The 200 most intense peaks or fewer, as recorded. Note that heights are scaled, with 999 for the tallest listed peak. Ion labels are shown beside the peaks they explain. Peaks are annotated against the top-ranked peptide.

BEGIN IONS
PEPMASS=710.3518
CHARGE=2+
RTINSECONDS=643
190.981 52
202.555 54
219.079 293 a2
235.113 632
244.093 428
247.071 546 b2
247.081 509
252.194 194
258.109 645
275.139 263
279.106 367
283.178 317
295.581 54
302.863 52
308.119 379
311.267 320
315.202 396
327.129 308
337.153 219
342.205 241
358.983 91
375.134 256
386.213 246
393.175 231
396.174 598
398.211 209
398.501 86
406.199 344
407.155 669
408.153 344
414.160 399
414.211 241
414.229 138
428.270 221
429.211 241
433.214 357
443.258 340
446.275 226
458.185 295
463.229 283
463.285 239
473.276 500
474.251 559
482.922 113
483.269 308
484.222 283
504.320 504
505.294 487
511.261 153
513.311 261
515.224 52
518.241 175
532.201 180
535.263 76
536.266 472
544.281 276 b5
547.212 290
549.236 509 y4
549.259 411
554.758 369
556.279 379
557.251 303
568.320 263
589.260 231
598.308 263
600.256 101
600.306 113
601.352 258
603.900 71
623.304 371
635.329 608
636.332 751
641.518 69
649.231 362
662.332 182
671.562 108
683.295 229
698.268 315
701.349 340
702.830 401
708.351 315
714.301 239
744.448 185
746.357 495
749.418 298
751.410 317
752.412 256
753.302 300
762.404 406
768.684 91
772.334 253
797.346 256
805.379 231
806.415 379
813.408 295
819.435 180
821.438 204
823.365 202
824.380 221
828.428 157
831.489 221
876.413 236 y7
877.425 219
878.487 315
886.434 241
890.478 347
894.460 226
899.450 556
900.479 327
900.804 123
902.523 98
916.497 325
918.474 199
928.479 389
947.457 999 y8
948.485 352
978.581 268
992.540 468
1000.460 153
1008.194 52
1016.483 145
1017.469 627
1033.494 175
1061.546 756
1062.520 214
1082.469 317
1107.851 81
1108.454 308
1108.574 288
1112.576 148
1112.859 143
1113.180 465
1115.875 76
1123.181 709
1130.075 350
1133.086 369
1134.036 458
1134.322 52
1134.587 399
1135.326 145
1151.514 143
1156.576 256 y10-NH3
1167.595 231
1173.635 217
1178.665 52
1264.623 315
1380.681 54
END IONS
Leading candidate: DMIIADVLQMDR [0.90]
Mods: none; Theoretical neutral mass: 1418.6898 Da; Explained intensity: 7%; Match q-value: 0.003; Observed mass: 1418.689 Da; Order not fixed by the main ion series: D1-M2, D6-L8, Q9-R12

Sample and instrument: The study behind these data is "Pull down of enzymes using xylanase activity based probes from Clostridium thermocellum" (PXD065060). This sample is of Acetivibrio thermocellus DSM 2360 origin. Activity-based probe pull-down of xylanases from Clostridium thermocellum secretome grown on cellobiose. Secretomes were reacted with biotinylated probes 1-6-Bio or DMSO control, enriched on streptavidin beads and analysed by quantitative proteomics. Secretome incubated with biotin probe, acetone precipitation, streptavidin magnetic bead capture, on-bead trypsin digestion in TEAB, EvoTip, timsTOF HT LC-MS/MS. Recorded for this sample: strain: DSM 2360; material: secretome; medium: MTC medium with cellobiose. Proteolytic enzyme: trypsin. Mass spectrometer used: timsTOF HT.